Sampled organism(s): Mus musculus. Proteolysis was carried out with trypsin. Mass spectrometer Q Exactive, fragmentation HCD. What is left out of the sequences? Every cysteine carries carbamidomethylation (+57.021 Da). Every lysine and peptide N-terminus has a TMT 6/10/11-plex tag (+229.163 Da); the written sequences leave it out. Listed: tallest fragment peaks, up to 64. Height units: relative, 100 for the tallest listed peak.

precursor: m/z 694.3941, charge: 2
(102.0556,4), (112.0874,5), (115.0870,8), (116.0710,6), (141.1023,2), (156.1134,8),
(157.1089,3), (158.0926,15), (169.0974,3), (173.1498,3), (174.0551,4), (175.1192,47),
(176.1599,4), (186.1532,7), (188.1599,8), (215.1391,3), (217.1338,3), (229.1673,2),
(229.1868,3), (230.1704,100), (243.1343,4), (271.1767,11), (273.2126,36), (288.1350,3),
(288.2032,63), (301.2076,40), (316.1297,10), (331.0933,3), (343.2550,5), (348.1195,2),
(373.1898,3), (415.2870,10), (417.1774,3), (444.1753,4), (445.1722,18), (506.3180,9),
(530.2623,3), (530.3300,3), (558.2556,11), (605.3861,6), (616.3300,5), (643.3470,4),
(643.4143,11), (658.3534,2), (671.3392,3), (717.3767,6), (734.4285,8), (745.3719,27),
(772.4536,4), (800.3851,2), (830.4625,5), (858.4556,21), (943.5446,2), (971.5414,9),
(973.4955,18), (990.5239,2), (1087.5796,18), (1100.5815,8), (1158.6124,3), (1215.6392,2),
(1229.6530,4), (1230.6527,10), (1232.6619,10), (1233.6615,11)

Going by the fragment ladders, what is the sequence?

The precursor ion (m/z 694.3941, charge 2+) has a neutral mass of 1386.774 Da.

y ladder, starting at 19.018 for water plus a proton, read from the C-terminus:
y1 175.1192: +156.1014 = R
y2 288.2032: +113.0840 = L/I
y4 530.3300: +242.1268 = a gap that may be E + L/I (this step gives no order)
y5 643.4143: +113.0843 = L/I
y6 772.4536: +129.0393 = E
y ion 990.5239: +218.0703 = a gap that may be A + M(+15.99), or M + S (this step gives no order)
y ion 1087.5796: +97.0557 = P
Remaining mass between the last y ion and MH+: 300.20 = A with the terminal +229.16

Reading from the N-terminal end, the b series starts at a proton (1.007):
b1 301.2076: +300.2003 = A with the terminal +229.16
b3 616.3300: +315.1224 = a gap that may be E + W (this step gives no order)
b4 745.3719: +129.0419 = E
b5 858.4556: +113.0837 = L/I
b6 971.5414: +113.0858 = L/I
b7 1100.5815: +129.0401 = E
From the end of the b ladder to the whole peptide (MH+, less water): 269.19 = a gap that may be L/I + R (this step gives no order)

The steps fix AP[gap 218.0703]ELLELR, where a mass stands for residues that they leave open. L stands for leucine or isoleucine, which have the same mass.

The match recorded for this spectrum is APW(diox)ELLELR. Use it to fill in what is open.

218.0703 = W(diox) (calculated 218.069)
Calculated mass 1386.771 Da; observed 1386.774 Da.

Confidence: 90%
Peak assignments: 102.06 E immonium, 112.09 R-NH3 immonium, 157.11 y1-H2O, 158.09 y1-NH3, 175.12 y1, 215.14 int(EL-CO), 230.17 tag ion, 243.13 int(EL), 271.18 y2-NH3, 273.21 a1, 288.14 int(PW(diox)-CO), 288.20 y2, 301.21 b1, 316.13 int(PW(diox)), 348.12 int(W(diox)E), 445.17 int(PW(diox)E), 530.33 y4, 558.26 int(PW(diox)EL), 616.33 b3, 643.41 y5, 671.34 int(PW(diox)ELL), 717.38 a4, 745.37 b4, 772.45 y6, 800.39 int(PW(diox)ELLE), 830.46 a5, 858.46 b5, 943.54 a6, 971.54 b6, 973.50 y7-NH3, 990.52 y7, 1087.58 y8, 1100.58 b7